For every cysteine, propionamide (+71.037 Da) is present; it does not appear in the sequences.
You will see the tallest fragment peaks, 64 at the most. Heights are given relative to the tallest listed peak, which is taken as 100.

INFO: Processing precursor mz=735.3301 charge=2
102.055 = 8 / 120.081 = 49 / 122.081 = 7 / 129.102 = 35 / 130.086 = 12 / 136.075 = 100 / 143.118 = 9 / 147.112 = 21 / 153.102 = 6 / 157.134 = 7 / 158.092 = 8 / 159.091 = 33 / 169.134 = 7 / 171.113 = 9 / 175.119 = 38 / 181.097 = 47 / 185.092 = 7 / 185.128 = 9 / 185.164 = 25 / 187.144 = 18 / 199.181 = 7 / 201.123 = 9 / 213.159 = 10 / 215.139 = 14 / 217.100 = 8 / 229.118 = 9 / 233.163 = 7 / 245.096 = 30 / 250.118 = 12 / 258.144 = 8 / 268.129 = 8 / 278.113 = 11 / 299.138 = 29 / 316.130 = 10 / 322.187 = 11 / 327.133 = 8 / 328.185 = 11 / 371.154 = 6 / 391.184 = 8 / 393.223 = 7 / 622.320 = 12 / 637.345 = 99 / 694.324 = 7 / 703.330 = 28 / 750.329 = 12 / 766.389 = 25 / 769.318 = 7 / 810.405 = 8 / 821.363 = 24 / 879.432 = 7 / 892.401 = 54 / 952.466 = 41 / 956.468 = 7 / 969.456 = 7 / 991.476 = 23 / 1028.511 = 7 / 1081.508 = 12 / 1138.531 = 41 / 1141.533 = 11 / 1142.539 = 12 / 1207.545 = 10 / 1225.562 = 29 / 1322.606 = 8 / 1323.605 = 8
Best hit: M(ox)PSGEWEPFAFR
Confidence: 0.99
Formula: C68H92N16O19S; Calculated monoisotopic mass: 1468.6445 Da; Error: +0.8 ppm; Bonds covered: 10 of 11; Observed mass: 1468.646 Da
Assignments: {"immonium E": 102.055, "immonium F": 120.081, "y1-NH3": 158.092, "immonium W": 159.091, "y1": 175.119, "b2-CH4SO": 181.097, "a2": 217.100, "b2": 245.096, "b3-CH4SO": 268.129, "y2": 322.187, "int(PSGE)": 371.154, "y3": 393.223, "y5": 637.345, "precursor-CH4SO^2+": 703.330, "y6": 766.389, "b7-CH4SO": 769.318, "y7": 952.466, "y8": 1081.508, "y9": 1138.531, "y10-H2O": 1207.545, "y10": 1225.562, "y11": 1322.606, "y11 13C": 1323.605}

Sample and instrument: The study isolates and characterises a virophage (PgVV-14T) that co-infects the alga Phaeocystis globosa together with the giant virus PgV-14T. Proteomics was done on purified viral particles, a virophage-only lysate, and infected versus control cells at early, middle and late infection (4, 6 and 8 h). Experimental condition: method: Q Exactive HF. Peptides were produced with trypsin as the protease. Precursors were fragmented using HCD.